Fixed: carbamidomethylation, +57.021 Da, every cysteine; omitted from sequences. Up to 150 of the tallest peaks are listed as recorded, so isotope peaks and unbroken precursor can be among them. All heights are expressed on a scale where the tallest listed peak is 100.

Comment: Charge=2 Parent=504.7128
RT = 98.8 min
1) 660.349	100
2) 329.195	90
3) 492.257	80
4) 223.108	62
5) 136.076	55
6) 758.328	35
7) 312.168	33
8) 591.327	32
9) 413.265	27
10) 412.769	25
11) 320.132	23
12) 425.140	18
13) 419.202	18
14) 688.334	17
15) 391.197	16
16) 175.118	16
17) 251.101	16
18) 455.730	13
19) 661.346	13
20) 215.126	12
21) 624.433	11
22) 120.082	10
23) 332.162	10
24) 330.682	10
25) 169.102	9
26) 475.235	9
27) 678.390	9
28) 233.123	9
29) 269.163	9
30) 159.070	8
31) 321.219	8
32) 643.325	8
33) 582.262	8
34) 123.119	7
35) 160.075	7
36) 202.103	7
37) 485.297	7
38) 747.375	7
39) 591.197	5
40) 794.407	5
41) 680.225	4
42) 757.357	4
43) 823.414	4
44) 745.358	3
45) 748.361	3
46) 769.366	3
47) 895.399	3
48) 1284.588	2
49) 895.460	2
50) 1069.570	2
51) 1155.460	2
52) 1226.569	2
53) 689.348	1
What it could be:
* SYS[Phospho]VYPGR, probability 99%
Modified residues: phosphorylation on S3
Elemental formula: C42H62N11O16P
Calculated monoisotopic mass: 1007.4114 Da
Precursor mass error: -0.3 ppm
Matched intensity: 63%
Bond coverage: 5 of 7
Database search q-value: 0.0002
Neutral mass: 1007.411 Da
Residues whose order the peaks leave open: S1-Y2, P6-G7
Peak labels: 136.076 is imm Y, 175.118 is y1, 223.108 is a2, 251.101 is b2, 312.168 is y3-NH3, 329.195 is y3, 330.682 is y6-H3PO4++, 455.730 is p-H3PO4++, 475.235 is y4-NH3, 492.257 is y4, 582.262 is b5-H3PO4, 591.327 is y5, 660.349 is y6-H3PO4, 680.225 is b5, 758.328 is y6, 823.414 is y7-H3PO4

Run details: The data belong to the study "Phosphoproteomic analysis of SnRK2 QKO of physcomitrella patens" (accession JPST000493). The sample: organism: Physcomitrella patens. The digest was prepared with trypsin. Data acquired on TripleTOF 5600.